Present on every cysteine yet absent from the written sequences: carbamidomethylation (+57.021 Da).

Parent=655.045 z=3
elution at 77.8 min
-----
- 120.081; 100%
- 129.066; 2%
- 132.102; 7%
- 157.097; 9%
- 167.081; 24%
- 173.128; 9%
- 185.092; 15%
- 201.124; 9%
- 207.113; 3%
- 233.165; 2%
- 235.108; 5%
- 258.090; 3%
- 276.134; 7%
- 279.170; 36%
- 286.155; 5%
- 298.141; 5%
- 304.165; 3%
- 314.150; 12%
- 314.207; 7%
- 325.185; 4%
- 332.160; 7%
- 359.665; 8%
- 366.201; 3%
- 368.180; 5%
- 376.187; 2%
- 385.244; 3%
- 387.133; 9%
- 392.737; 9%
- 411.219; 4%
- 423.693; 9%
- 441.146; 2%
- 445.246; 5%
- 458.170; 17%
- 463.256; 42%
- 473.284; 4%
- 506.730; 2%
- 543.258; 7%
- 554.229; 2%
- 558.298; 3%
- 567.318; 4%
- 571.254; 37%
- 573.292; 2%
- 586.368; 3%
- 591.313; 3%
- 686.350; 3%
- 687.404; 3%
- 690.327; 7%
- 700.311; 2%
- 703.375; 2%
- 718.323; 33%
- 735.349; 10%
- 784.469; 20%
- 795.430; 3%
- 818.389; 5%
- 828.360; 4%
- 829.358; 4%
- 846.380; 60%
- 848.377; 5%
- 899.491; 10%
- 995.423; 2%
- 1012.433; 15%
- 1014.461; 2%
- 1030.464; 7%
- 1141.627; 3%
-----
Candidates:
1. SLLAPLNLEIDPTIQAVR (fairly high)
Calculated mass: 1962.1150 Da; Explained intensity: 12%; Precursor neutral mass: 1962.113 Da; Stretches of unproven order: S1-L2, P5-L8, E9-I10, P12-T13, Q15-R18
Labelled peaks: y7 at 784.469 | y8 at 899.491 | a2 at 173.128 | y7++ at 392.737 | b2 at 201.124 | b3 at 314.207 | y4 at 473.284 | y10 at 1141.627 | y5 at 586.368 | b4 at 385.244

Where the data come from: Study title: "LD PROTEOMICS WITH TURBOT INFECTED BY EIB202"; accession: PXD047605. Source organism: Scophthalmus maximus. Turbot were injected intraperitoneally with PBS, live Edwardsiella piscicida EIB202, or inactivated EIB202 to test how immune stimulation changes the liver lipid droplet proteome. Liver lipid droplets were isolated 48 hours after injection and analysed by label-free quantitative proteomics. Conditions of this sample: material: liver lipid droplets; time: 48 hours post-injection; treatment: PBS injection (control). Digestion: trypsin. Spectra from Q Exactive HF, fragmentation method HCD.